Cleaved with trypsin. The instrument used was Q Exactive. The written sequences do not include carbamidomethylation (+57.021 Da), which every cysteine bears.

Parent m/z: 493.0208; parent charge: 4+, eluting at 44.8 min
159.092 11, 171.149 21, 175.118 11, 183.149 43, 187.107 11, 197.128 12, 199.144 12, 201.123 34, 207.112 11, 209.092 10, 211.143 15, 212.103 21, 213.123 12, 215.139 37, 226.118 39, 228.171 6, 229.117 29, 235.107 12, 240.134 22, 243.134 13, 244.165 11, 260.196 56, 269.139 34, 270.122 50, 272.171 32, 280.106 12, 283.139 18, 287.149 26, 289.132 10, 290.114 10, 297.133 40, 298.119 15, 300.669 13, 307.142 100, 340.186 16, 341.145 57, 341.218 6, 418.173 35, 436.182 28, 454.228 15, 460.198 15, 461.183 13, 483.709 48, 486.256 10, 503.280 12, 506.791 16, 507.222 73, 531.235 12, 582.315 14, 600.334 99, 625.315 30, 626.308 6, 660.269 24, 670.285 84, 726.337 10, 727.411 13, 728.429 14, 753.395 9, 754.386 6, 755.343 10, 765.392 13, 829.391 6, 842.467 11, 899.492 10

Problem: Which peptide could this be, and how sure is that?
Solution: KVELEKDDLGNKPQDIK (0.99)

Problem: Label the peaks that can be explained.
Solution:
| m/z | ion |
|---|---|
| 600.334 | y5 |
| 260.196 | y2 |
| 506.791 | y9^2 |
| 340.186 | b3-NH3 |
| 211.143 | b2-NH3 |
| 728.429 | y6 |
| 582.315 | b5-NH3 |
| 300.669 | y5^2 |
| 503.280 | y4 |
| 842.467 | b7 |
| 899.492 | y8 |
| 486.256 | y4-NH3 |
| 228.171 | b2 |

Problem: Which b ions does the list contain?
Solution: b2 and b7.

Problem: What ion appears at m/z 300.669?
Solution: Ion: y5^2. m/z: 300.669. Corresponds to the last 5 residues (PQDIK), charge 2+.